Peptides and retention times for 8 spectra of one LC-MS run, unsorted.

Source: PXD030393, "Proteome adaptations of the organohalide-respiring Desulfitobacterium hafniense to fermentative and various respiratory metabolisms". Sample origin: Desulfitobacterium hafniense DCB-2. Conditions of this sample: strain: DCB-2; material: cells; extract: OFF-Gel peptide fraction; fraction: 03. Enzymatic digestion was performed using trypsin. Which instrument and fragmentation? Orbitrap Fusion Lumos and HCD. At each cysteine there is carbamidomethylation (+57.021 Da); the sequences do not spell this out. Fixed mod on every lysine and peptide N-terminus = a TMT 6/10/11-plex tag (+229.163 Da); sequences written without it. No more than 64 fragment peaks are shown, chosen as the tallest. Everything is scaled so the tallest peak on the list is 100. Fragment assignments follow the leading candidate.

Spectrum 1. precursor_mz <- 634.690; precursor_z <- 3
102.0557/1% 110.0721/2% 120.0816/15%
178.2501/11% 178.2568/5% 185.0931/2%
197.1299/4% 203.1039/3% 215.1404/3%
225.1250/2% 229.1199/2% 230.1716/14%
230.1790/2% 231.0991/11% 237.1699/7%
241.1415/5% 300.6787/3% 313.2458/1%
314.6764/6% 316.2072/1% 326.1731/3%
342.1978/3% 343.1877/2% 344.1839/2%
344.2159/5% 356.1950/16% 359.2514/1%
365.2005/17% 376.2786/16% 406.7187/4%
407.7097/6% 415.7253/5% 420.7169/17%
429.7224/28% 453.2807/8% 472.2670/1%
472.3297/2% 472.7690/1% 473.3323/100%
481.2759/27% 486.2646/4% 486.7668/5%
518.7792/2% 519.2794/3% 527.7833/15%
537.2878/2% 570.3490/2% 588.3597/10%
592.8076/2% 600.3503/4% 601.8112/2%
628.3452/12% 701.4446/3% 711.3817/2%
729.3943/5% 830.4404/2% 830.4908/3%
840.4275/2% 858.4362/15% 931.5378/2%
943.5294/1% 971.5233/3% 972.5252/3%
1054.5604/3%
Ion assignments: 473.3323 = y2; 429.7224 = b5++; 481.2759 = b2; 365.2005 = b4++; 420.7169 = b5-H2O++; 356.1950 = b4-H2O++; 376.2786 = y1; 527.7833 = b7-H2O++; 120.0816 = F immonium; 858.4362 = b5; 230.1716 = intact tag; 628.3452 = b3; 231.0991 = TE internal; 588.3597 = y3; 453.2807 = a2; 237.1699 = y2++; 314.6764 = b3++; 729.3943 = b4; 241.1415 = b2++; 344.2159 = b1; 486.7668 = b6++ 13C; 486.2646 = b6++; 600.3503 = a3; 197.1299 = LT-H2O internal; 701.4446 = y4; 203.1039 = TE-CO internal; 326.1731 = IDP internal; 972.5252 = b6 13C; 971.5233 = b6; 215.1404 = LT internal; 830.4908 = y5; 1054.5604 = b7-H2O; 830.4404 = a5; 110.0721 = H immonium; 229.1199 = ID internal; 840.4275 = b5-H2O; 570.3490 = y3-H2O; 931.5378 = y6; 344.1839 = TEL internal; 943.5294 = a6; 102.0557 = E immonium; 359.2514 = y1-NH3
Best hit: NHFTELTEIDPK (almost certain, 99%)
RT (min): 83.2

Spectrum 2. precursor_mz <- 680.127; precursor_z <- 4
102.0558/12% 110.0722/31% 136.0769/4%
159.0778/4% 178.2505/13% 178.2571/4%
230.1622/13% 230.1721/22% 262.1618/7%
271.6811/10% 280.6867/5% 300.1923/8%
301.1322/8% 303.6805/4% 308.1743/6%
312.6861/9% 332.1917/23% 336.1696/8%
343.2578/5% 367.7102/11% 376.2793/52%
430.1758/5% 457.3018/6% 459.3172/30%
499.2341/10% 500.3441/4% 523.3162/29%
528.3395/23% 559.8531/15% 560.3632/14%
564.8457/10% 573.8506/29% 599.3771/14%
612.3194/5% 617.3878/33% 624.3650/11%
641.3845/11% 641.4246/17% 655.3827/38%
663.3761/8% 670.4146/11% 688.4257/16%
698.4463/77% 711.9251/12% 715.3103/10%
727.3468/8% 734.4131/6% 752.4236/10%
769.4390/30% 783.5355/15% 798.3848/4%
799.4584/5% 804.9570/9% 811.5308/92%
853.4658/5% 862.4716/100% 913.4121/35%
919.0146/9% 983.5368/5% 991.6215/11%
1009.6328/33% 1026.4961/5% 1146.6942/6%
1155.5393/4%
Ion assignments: 862.4716 = b14++; 811.5308 = b6; 698.4463 = b5; 376.2793 = y1; 655.3827 = b10++; 617.3878 = y4-CH4SO; 1009.6328 = b8; 110.0722 = H immonium; 459.3172 = y2-CH4SO; 769.4390 = b12++; 573.8506 = b9++; 523.3162 = y2; 528.3395 = b3; 332.1917 = y4-H2O++; 230.1721 = intact tag; 641.4246 = b4; 688.4257 = y5-CH4SO; 783.5355 = a6; 560.3632 = y3-CH4SO; 230.1622 = y2-CH4SO++; 711.9251 = b11++; 102.0558 = E immonium; 624.3650 = y3; 367.7102 = y5-H2O++; 991.6215 = b8-H2O; 564.8457 = b9-H2O++; 752.4236 = y5; 499.2341 = PTHY internal; 312.6861 = y3++; 919.0146 = b15++; 804.9570 = b13++; 336.1696 = PTH internal; 301.1322 = HY internal; 663.3761 = y4-H2O; 727.3468 = PTHYID internal; 262.1618 = y2++; 1146.6942 = b9; 734.4131 = y5-H2O; 457.3018 = b2; 343.2578 = b1; 280.6867 = y3-CH4SO++; 983.5368 = b16++; 853.4658 = b14-H2O++; 612.3194 = PTHYI internal; 136.0769 = Y immonium; 303.6805 = y3-H2O++; 159.0778 = GT internal; 500.3441 = a3
Best hit: INALGIPTHYIDADLEAGTM[Oxidation]K (almost certain, 99%)
RT (min): 105.4

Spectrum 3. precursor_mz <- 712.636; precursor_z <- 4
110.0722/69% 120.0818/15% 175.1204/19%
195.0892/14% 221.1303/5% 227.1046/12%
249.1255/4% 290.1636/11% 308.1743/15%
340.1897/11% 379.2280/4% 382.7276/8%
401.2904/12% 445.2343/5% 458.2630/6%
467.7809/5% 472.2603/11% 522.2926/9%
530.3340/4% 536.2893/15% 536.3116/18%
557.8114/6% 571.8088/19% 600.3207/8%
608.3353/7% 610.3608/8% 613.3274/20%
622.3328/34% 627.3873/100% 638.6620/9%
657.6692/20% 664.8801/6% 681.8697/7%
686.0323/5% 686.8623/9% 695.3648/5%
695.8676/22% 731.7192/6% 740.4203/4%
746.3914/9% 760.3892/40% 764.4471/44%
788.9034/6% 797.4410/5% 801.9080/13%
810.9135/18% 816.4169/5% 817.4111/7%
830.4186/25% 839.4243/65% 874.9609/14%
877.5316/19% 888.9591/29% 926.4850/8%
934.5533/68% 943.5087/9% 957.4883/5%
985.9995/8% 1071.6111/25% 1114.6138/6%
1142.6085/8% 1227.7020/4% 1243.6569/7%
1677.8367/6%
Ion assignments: 627.3873 = y5; 110.0722 = H immonium; 934.5533 = y8; 839.4243 = b13++; 764.4471 = y6; 760.3892 = b11++; 622.3328 = b9++; 888.9591 = b14++; 1071.6111 = y9; 830.4186 = b13-H2O++; 695.8676 = b10++; 657.6692 = b16+++; 613.3274 = b9-H2O++; 877.5316 = y7; 175.1204 = y1; 571.8088 = b8++; 536.3116 = y9++; 810.9135 = b12++; 120.0818 = F immonium; 308.1743 = HGL internal; 536.2893 = b7++; 195.0892 = HG internal; 801.9080 = b12-H2O++; 401.2904 = y3; 227.1046 = PE internal; 340.1897 = PEI internal; 472.2603 = b6++; 638.6620 = b15+++; 943.5087 = b6; 686.8623 = b10-H2O++; 610.3608 = y5-NH3; 985.9995 = b16++; 926.4850 = b6-NH3; 1142.6085 = b8; 382.7276 = y6++; 1243.6569 = b9; 1114.6138 = a8; 664.8801 = y12++; 1677.8367 = b13; 816.4169 = b20+++; 467.7809 = y8++; 957.4883 = b15++; 221.1303 = TF-CO internal; 445.2343 = HGLH internal; 797.4410 = b5-NH3; 695.3648 = b17+++; 249.1255 = TF internal; 740.4203 = b4-NH3; 1227.7020 = y11; 379.2280 = b4++; 530.3340 = y4
Best hit: IREEGEQATFETGVHGLHPEIIR (almost certain, 99%)
RT (min): 78.6

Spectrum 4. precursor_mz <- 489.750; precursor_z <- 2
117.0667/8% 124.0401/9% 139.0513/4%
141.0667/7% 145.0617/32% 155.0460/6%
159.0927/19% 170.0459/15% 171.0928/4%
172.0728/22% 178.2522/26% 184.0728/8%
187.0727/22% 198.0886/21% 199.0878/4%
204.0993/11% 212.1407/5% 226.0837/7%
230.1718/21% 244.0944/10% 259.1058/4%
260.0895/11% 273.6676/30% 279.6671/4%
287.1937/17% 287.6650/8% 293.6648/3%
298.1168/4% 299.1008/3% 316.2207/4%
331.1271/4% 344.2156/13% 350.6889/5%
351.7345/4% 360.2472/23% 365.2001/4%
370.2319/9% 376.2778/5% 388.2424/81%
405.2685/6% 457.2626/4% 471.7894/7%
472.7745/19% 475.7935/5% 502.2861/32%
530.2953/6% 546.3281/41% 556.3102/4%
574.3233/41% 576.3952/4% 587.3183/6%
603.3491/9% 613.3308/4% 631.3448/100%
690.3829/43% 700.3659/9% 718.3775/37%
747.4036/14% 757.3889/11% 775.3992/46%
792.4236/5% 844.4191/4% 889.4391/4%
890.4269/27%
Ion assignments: 631.3448 = b4; 388.2424 = b2; 775.3992 = b6; 690.3829 = a5; 574.3233 = b3; 546.3281 = a3; 718.3775 = b5; 145.0617 = GS internal; 360.2472 = a2; 172.0728 = GN internal; 187.0727 = y2-NH3; 230.1718 = intact tag; 159.0927 = W immonium; 287.1937 = b1; 747.4036 = a6; 204.0993 = y2; 757.3889 = b6-H2O; 244.0944 = y3-NH3; 603.3491 = a4; 700.3659 = b5-H2O; 370.2319 = b2-H2O; 117.0667 = GS-CO internal; 889.4391 = b7; 331.1271 = y4-NH3; 556.3102 = b3-H2O; 613.3308 = b4-H2O; 259.1058 = SGN internal
Best hit: GTWGSGNA (almost certain, 99%)
RT (min): 63.8

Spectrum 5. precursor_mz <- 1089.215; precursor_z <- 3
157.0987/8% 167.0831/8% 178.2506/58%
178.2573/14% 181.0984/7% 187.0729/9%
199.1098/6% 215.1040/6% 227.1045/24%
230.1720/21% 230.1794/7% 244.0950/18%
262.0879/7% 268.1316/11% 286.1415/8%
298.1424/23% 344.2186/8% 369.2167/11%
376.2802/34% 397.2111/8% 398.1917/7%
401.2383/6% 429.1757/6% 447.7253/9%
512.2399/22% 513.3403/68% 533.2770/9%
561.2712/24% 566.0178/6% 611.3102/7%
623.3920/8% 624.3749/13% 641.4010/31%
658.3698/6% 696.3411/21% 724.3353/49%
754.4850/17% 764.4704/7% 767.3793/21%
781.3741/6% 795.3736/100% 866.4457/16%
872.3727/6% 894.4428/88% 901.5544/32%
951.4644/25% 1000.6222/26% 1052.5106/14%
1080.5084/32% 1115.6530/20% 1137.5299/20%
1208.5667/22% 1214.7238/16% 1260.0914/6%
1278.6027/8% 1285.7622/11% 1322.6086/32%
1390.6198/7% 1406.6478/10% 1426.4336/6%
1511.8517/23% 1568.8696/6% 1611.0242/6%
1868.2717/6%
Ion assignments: 795.3736 = b5; 894.4428 = b6; 513.3403 = y2; 724.3353 = b4; 376.2802 = y1; 901.5544 = y5; 1080.5084 = b8; 1322.6086 = b11; 641.4010 = y3; 1000.6222 = y6; 951.4644 = b7; 561.2712 = b3; 227.1045 = PE internal; 298.1424 = PEA internal; 1511.8517 = y11; 1208.5667 = b10; 512.2399 = PSTPE internal; 696.3411 = a4; 767.3793 = a5; 230.1720 = intact tag; 1137.5299 = b9; 1115.6530 = y7; 244.0950 = GEG internal; 754.4850 = y4; 866.4457 = a6; 1214.7238 = y8; 1052.5106 = a8; 624.3749 = y3-NH3; 268.1316 = VGE-H2O internal; 1285.7622 = y9; 187.0729 = GE internal; 533.2770 = a3; 344.2186 = b1; 623.3920 = y3-H2O; 286.1415 = VGE internal; 397.2111 = PEAV internal; 157.0987 = VG internal; 611.3102 = PEAVDV internal; 181.0984 = TP-H2O internal; 262.0879 = NM[Oxidation] internal; 215.1040 = VD internal; 199.1098 = TP internal; 401.2383 = b2
Best hit: NGCYAVGEGANM[Oxidation]PSTPEAVDVFLQHK (almost certain, 99%)
RT (min): 97.3

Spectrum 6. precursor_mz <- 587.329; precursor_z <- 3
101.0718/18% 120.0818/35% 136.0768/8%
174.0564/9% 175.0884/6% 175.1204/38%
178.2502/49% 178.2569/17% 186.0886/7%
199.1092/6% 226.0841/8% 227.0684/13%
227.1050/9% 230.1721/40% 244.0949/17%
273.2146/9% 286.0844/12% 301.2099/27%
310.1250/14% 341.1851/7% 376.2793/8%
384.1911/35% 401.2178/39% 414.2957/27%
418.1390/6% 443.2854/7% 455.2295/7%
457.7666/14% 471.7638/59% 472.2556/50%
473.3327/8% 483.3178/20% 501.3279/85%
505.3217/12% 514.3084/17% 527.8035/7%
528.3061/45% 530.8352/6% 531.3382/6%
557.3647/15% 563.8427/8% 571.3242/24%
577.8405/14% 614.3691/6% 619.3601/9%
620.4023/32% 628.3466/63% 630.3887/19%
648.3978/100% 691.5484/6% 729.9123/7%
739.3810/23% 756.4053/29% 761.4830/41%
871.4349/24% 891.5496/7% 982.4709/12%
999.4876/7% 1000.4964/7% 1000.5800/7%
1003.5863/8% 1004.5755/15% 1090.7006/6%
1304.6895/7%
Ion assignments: 648.3978 = b4; 501.3279 = b3; 628.3466 = y6; 472.2556 = y4; 761.4830 = b5; 230.1721 = intact tag; 401.2178 = y3; 175.1204 = y1; 120.0818 = F immonium; 384.1911 = y3-NH3; 620.4023 = a4; 756.4053 = y7; 301.2099 = b1; 414.2957 = b2; 871.4349 = y8; 571.3242 = y5; 739.3810 = y7-NH3; 483.3178 = b3-H2O; 630.3887 = b4-H2O; 101.0718 = Q immonium; 244.0949 = QD internal; 1004.5755 = b7; 982.4709 = y9-NH3; 227.1050 = PE internal; 273.2146 = a1; 473.3327 = a3; 455.2295 = y4-NH3; 1000.4964 = y9 13C; 186.0886 = QG internal; 999.4876 = y9; 199.1092 = PE-CO internal
Best hit: AISFLQDQGVAPER (almost certain, 99%)
RT (min): 92.3

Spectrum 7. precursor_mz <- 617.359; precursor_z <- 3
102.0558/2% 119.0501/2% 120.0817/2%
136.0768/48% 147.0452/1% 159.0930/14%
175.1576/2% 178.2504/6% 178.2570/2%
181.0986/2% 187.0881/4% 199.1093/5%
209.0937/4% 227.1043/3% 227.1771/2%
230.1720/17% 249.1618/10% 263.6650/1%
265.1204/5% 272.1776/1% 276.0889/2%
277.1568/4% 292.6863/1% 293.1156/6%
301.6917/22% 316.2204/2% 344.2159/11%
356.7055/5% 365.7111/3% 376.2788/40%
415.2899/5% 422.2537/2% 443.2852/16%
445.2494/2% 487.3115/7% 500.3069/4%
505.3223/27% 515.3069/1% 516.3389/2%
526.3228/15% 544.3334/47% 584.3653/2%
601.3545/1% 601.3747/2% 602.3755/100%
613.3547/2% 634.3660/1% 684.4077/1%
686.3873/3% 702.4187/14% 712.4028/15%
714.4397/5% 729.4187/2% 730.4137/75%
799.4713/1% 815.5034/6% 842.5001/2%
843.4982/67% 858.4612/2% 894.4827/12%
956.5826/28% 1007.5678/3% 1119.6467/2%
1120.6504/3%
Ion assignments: 602.3755 = y3; 730.4137 = b4; 843.4982 = b5; 136.0768 = Y immonium; 544.3334 = b3; 376.2788 = y1; 956.5826 = b6; 505.3223 = y2; 301.6917 = y3++; 230.1720 = intact tag; 443.2852 = b2; 712.4028 = b4-H2O; 526.3228 = b3-H2O; 702.4187 = a4; 159.0930 = W immonium; 894.4827 = y5; 344.2159 = b1; 249.1618 = LY-CO internal; 487.3115 = y2-H2O; 815.5034 = a5; 293.1156 = YE internal; 415.2899 = a2; 265.1204 = YE-CO internal; 199.1093 = EP-CO internal; 277.1568 = LY internal; 209.0937 = EP-H2O internal; 1007.5678 = y6; 1120.6504 = y7; 227.1043 = EP internal; 1119.6467 = b7; 102.0558 = E immonium; 316.2204 = a1; 516.3389 = a3; 584.3653 = y3-H2O; 227.1771 = IL internal; 292.6863 = y3-H2O++
Best hit: NVTWILYEPEK (almost certain, 99%)
RT (min): 106.6

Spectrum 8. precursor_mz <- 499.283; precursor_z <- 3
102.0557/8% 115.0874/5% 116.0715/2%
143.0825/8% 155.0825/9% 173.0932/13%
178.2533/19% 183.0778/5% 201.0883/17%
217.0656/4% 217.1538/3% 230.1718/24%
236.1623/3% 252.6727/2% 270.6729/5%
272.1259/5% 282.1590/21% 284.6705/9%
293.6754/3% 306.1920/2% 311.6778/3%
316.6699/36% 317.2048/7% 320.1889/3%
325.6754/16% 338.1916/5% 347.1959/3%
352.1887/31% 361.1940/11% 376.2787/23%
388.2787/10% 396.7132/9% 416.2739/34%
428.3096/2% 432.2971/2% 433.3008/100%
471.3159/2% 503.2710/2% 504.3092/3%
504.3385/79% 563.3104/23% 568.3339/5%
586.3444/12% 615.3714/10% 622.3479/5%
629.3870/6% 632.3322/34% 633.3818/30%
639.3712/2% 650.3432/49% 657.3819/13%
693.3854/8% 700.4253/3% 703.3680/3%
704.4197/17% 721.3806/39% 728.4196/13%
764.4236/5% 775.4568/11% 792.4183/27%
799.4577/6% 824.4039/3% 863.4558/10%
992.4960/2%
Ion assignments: 433.3008 = y2; 504.3385 = y3; 650.3432 = b4; 721.3806 = b5; 416.2739 = b2; 632.3322 = b4-H2O; 633.3818 = y4; 792.4183 = b6; 230.1718 = intact tag; 376.2787 = y1; 563.3104 = b3; 704.4197 = y5; 201.0883 = AE internal; 657.3819 = b5-CH4SO; 173.0932 = AE-CO internal; 728.4196 = b6-CH4SO; 586.3444 = b4-CH4SO; 775.4568 = y6; 863.4558 = b7; 615.3714 = y4-H2O; 388.2787 = a2; 143.0825 = AA internal; 102.0557 = E immonium; 693.3854 = a5; 317.2048 = b1; 799.4577 = b7-CH4SO; 115.0874 = AA-CO internal; 764.4236 = a6; 272.1259 = AAE internal; 183.0778 = AE-H2O internal; 622.3479 = a4; 703.3680 = b5-H2O; 217.1538 = y2++; 992.4960 = b8; 252.6727 = y3++
Best hit: SVM[Oxidation]SAAAEAGK (almost certain, 99%)
RT (min): 61.9